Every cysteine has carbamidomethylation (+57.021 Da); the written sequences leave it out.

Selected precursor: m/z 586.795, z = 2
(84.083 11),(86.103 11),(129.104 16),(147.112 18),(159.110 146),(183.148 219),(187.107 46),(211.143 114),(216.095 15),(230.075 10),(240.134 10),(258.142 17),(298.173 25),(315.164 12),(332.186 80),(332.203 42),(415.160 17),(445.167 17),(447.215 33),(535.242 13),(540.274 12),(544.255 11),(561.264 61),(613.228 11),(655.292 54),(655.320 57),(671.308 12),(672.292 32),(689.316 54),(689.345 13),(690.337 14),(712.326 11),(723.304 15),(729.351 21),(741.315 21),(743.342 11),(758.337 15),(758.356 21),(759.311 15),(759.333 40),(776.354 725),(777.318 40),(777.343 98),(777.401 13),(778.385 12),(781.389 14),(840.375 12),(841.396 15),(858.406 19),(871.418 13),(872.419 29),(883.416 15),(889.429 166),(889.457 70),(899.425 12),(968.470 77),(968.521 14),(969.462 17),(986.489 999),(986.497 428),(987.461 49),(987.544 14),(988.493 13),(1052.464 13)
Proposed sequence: SVPLSQNDGQK
Confidence in the match: 99%
Modifications: none; Backbone bonds with an ion: 8 of 10; Organism: Helicobacter pylori
Marked peaks: [(147.11, "y1"), (159.11, "a2"), (183.15, "int. PL-CO"), (187.11, "b2"), (211.14, "int. PL"), (216.10, "int. SQ"), (230.08, "int. ND"), (258.14, "y2-NH3"), (298.17, "int. PLS"), (315.16, "y3-NH3"), (332.19, "y3"), (445.17, "int. SQND"), (447.22, "y4"), (540.27, "int. PLSQN"), (561.26, "y5"), (671.31, "y6-H2O"), (672.29, "y6-NH3"), (689.32, "y6"), (758.34, "y7-H2O"), (759.33, "y7-NH3"), (776.35, "y7"), (841.40, "b8"), (871.42, "y8-H2O"), (872.42, "y8-NH3"), (889.43, "y8"), (968.47, "y9-H2O"), (969.46, "y9-NH3"), (986.49, "y9")]

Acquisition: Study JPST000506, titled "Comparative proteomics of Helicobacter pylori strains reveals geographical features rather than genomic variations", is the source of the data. Recorded for this sample: organism: Helicobacter pylori. The digesting enzyme was trypsin.